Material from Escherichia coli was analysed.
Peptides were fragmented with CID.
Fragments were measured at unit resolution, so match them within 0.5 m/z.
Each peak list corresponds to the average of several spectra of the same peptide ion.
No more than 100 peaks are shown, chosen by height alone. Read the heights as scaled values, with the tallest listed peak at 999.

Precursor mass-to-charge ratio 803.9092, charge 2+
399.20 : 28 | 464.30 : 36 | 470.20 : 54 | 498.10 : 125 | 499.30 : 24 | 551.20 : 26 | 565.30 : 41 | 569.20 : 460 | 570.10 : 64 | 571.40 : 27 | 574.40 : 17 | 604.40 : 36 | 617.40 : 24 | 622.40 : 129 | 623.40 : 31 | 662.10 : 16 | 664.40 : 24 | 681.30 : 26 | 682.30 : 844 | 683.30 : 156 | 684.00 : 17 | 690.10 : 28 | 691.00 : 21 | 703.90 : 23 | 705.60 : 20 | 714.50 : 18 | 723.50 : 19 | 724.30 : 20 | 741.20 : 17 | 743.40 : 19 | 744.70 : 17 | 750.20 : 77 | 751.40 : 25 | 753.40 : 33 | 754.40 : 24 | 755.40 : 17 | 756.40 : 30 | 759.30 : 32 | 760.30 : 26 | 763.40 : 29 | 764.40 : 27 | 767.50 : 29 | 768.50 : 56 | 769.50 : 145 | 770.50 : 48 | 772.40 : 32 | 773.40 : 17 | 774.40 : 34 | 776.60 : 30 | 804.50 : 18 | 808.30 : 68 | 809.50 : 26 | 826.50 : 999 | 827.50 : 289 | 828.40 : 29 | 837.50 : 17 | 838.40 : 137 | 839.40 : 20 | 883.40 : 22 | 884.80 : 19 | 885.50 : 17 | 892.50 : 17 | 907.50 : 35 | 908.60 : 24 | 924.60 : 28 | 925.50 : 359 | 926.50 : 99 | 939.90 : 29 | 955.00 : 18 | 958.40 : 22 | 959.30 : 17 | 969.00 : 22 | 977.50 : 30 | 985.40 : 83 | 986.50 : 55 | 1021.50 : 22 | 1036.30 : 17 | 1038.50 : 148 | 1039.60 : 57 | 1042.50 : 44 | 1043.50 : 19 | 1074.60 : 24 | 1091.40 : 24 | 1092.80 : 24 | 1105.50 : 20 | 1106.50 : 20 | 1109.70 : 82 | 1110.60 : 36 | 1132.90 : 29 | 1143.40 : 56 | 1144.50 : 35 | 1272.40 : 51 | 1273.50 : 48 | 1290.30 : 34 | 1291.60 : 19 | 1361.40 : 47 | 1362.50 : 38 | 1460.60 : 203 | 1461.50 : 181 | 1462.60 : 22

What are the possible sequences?
* E[-18.0106]GDDVALVGFGTFAVK | 99%

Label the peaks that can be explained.
b4 399.20; y4 464.30; a5 470.20; b5 498.10; b5 iso1 499.30; b6-H2O 551.20; y5 565.30; b6 569.20; b6 iso1 570.10; y6-H2O 604.40; y6 622.40; y6 iso1 623.40; b7-H2O 664.40; b7 682.30; b7 iso1 683.30; b8-H2O 763.40; y7 769.50; y7 iso1 770.50; y8 826.50; y8 iso1 827.50; b9 838.40; b9 iso1 839.40; y9-H2O 907.50; y9 925.50; y9 iso1 926.50; b10 985.40; b10 iso1 986.50; y10 1038.50; y10 iso1 1039.60; b11 1042.50; b11 iso1 1043.50; y11 1109.70; y11 iso1 1110.60; b12 1143.40; b12 iso1 1144.50; b15 1460.60; b15 iso1 1461.50

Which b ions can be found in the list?
b4, b5, b6, b7, b9, b10, b11, b12 and b15.

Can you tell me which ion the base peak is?
Assignment for m/z 826.50: y8, i.e. the last 8 residues (GFGTFAVK), charge 1+.

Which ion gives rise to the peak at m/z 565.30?
The m/z 565.30 peak is y5, meaning the last 5 residues (TFAVK), charge 1+.

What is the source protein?
DNA-binding protein HU-beta (hupB, P0ACF4), residues 38 to 53.